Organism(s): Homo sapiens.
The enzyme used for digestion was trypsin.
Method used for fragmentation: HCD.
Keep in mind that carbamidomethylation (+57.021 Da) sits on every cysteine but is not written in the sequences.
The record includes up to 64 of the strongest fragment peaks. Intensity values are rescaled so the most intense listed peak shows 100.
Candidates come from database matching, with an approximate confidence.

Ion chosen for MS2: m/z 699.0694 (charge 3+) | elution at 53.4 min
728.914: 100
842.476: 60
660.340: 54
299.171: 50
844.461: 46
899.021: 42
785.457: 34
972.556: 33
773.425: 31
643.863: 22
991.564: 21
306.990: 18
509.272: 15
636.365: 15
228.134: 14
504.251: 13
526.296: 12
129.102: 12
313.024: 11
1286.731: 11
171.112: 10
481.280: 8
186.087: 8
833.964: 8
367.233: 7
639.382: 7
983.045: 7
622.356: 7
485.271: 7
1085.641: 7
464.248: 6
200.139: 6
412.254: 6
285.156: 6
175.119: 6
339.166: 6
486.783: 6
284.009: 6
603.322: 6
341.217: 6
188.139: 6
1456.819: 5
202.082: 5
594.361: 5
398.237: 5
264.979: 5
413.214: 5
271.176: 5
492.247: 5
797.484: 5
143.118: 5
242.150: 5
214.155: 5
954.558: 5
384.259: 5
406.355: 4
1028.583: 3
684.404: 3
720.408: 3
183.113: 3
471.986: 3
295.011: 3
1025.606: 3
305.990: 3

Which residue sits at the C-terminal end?
Arginine (R).

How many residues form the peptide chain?
Residues: 20.

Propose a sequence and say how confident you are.
  LGQLNIGISNIKAIGVSNQR - 0.99

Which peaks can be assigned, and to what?
y14++ = 728.914; y16++ = 842.476; y6 = 660.340; b3 = 299.171; y8 = 844.461; y17++ = 899.021; y15++ = 785.457; y9 = 972.556; y7 = 773.425; y12++ = 643.863; y19++ = 991.564; b5-NH3 = 509.272; int LN = 228.134; y4 = 504.251; b5 = 526.296; b2 = 171.112; int GQ = 186.087; y16-NH3++ = 833.964; b6 = 639.382; y19-NH3++ = 983.045; b6-NH3 = 622.356; y10 = 1085.641; int KA = 200.139; b4 = 412.254; int NIG = 285.156; y1 = 175.119; y9++ = 486.783; y5 = 603.322; int LNI = 341.217; y14 = 1456.819; int SN = 202.082; int LNIG = 398.237; int GQLN = 413.214; a3 = 271.176; a2 = 143.118; int QL = 242.150; int QL-CO = 214.155; a4 = 384.259; y14-NH3++ = 720.408

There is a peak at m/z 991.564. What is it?
For m/z 991.564, the assignment is y19++: the last 19 residues (GQLNIGISNIKAIGVSNQR), charge 2+.

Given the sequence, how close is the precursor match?
Using the theoretical m/z of 699.0709, one obtains an error of -2.2 ppm.